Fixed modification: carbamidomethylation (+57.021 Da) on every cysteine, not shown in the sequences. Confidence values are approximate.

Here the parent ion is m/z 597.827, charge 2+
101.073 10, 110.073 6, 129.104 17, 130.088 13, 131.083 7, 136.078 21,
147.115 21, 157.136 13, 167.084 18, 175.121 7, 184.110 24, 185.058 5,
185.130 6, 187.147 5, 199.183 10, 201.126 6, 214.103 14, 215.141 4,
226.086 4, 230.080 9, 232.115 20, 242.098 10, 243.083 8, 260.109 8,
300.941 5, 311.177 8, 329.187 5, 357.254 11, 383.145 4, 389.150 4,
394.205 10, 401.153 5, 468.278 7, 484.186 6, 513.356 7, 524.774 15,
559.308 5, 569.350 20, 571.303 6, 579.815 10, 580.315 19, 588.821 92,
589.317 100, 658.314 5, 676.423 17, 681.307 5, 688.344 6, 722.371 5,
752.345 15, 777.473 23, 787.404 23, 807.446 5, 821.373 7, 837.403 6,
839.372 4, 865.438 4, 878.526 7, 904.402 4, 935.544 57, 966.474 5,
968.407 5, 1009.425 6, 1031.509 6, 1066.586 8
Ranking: {"QMGTTYRPLK": "99%"}
Theoretical neutral mass: 1193.6227 Da
Cleavages seen: 8 of 9
Precursor neutral mass: 1193.639 Da
Ions assigned: 147.115 (y1), 357.254 (y3), 513.356 (y4), 676.423 (y5), 777.473 (y6), 878.526 (y7), 935.544 (y8), 468.278 (y8^2), 1066.586 (y9), 260.109 (b2), 524.774 (b9^2), 129.104 (y1-18), 130.088 (y1-17), 242.098 (b2-18), 243.083 (b2-17), 401.153 (b4-17), 821.373 (b7-17), 1031.509 (b9-17), 101.073 (a1), 232.115 (a2), 588.821 (precursor-18^2), 589.317 (precursor-17^2), 136.078 (immonium Y)

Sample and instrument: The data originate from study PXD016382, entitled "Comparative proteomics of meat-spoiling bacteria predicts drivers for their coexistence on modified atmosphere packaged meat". Experimental condition: material: bacterial cells; medium: meat simulation medium; time: exponential growth phase. Proteins were subjected to digestion with trypsin. Peptides were fragmented with HCD and the spectra were recorded on Q Exactive HF-X.